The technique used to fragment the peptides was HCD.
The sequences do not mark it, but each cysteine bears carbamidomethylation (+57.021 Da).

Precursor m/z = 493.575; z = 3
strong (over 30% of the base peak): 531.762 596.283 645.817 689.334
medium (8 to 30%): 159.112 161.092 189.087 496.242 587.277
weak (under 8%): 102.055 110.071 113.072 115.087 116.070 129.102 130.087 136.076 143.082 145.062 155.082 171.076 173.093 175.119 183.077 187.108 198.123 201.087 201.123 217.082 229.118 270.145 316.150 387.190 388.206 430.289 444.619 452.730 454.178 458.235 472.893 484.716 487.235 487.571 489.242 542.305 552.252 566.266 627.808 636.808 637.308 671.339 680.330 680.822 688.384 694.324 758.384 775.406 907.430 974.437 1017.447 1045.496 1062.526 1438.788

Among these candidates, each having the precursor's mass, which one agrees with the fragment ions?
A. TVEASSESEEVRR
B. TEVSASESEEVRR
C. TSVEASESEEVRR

(C)
Series b and y, matched ions: 9 for A, 10 for B and 12 for C.

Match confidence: 0.99
Ions assigned:
mz,ion
175.119,y1
430.289,y3
775.406,y6
388.206,y6++
452.730,y7++
496.242,y8++
1062.526,y9
531.762,y9++
596.283,y10++
645.817,y11++
689.334,y12++
189.087,b2
542.305,y4-NH3
758.384,y6-NH3
487.235,y8-H2O++
1045.496,y9-NH3
587.277,y10-H2O++
636.808,y11-H2O++
637.308,y11-NH3++
680.330,y12-H2O++
680.822,y12-NH3++
171.076,b2-H2O
270.145,b3-H2O
161.092,a2
487.571,precursor-H2O+++
159.112,int SV-CO
173.093,int EA-CO
183.077,int EA-H2O
187.108,int SV
201.087,int EA
201.123,int VE-CO
217.082,int SE
229.118,int VE
316.150,int SVE
387.190,int SVEA
102.055,imm(E)